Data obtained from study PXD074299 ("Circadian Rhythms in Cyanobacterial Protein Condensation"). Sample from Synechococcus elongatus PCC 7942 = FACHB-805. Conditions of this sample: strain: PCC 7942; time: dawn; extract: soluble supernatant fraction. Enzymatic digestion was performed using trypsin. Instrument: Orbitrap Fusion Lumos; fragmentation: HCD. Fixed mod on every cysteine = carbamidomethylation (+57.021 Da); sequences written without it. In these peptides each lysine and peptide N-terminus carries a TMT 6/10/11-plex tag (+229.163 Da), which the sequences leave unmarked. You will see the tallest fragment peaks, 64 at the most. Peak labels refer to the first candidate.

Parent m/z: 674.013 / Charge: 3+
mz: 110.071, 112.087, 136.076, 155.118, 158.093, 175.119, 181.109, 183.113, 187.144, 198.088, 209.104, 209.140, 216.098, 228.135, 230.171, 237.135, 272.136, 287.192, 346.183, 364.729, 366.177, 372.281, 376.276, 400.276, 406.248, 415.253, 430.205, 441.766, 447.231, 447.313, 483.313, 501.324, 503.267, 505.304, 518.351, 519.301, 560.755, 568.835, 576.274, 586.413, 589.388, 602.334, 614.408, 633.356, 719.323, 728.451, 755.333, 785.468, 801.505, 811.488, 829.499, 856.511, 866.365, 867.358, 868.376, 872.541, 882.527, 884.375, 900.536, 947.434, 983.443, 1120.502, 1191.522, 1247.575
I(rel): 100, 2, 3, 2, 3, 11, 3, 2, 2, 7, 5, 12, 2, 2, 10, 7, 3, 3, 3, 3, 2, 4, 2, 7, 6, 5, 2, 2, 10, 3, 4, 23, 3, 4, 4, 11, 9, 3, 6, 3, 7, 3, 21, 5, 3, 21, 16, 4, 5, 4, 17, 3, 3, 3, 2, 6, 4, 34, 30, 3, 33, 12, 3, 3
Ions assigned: no assignments
Peptide: unidentified